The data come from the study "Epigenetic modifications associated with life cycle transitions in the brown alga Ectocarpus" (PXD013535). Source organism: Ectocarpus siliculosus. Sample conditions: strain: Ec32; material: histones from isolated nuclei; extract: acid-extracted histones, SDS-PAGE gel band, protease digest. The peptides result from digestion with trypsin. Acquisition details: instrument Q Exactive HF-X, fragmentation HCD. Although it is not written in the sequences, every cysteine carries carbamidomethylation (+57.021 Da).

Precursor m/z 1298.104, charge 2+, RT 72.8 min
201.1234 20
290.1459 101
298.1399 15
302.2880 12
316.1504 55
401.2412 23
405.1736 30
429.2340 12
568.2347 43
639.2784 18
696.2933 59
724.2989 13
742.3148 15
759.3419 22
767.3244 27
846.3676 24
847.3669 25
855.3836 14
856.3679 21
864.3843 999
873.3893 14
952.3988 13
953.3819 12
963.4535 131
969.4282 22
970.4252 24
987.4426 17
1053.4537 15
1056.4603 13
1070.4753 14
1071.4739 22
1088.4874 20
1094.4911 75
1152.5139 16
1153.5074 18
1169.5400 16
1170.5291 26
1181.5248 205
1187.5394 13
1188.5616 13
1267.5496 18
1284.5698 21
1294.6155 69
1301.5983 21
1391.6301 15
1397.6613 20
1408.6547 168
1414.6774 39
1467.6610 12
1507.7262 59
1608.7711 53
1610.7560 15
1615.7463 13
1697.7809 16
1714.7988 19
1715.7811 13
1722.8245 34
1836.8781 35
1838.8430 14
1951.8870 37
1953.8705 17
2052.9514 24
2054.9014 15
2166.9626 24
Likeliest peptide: ISDINTDNNTVNLSMVPAGAYDDR
Conf.: very strong, 99%
Alternatives: none
Modifications: none
Molecular formula: C107H171N31O42S
Intensity explained: 92%
Bonds covered: 21 of 23
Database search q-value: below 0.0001
From protein: 30S ribosomal protein S1 (Esi_0038_0064, D8LLY2)
Protein's organism: Ectocarpus siliculosus
Stretches of unproven order: I1-S2, D23-R24
Peaks accounted for:
* 864.38 = y8
* 1181.52 = y11
* 1408.65 = y13
* 963.45 = y9
* 290.15 = y2
* 1094.49 = y10
* 1294.62 = y12
* 1507.73 = y14
* 696.29 = y6
* 316.15 = b3
* 1608.77 = y15
* 568.23 = y4
* 1414.68 = b13
* 1951.89 = y18
* 1836.88 = y17
* 1722.82 = y16
* 405.17 = y3
* 767.32 = y7
* 1170.53 = b11-NH3
* 847.37 = y8-NH3
* 846.37 = y8-H2O
* 970.43 = b9-NH3
* 2166.96 = y20
* 2052.95 = y19
* 401.24 = a4
* 1071.47 = b10-NH3
* 969.43 = b9-H2O
* 759.34 = b7
* 856.37 = b8-NH3
* 1301.60 = b12
* 1284.57 = b12-NH3
* 1397.66 = b13-NH3
* 1088.49 = b10
* 201.12 = b2
* 1714.80 = b16-NH3
* 639.28 = y5
* 987.44 = b9
* 1169.54 = b11-H2O
* 298.14 = b3-H2O
* 1391.63 = y13-NH3
* 742.31 = b7-NH3
* 873.39 = b8
* 1070.48 = b10-H2O
* 855.38 = b8-H2O
* 1187.54 = b11
* 1615.75 = b15-NH3
* 429.23 = b4